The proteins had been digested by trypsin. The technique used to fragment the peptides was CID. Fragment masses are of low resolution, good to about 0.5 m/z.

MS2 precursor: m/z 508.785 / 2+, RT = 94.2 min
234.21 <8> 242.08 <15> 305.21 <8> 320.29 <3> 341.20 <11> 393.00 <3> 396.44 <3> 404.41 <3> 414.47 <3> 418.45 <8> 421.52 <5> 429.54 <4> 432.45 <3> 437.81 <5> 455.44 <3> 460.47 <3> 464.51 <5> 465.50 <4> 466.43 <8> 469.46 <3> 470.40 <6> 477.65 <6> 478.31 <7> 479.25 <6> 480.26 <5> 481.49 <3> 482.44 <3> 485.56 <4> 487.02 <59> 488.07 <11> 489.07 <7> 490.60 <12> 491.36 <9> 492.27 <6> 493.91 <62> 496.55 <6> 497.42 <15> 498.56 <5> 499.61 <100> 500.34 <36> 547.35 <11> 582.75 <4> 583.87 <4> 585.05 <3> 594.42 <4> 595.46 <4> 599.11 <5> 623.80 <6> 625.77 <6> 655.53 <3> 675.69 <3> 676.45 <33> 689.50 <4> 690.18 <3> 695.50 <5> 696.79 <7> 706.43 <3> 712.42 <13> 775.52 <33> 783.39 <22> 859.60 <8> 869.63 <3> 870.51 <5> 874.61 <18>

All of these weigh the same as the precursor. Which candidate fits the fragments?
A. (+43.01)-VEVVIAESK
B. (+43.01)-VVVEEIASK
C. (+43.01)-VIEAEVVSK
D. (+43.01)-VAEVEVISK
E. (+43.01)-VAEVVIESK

B, peptide (+43.01)-VVVEEIASK. Matching b and y ions: 7 for A, 15 for B, 7 for C, 5 for D and 5 for E.

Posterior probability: 90%
Peak annotations:
234.21,y(2)
242.08,b(2)
305.21,y(3)
341.20,b(3)
418.45,y(4)
470.40,b(4)
499.61,parent-H2O(2+)
547.35,y(5)
676.45,y(6)
712.42,b(6)
775.52,y(7)
783.39,b(7)
870.51,b(8)
874.61,y(8)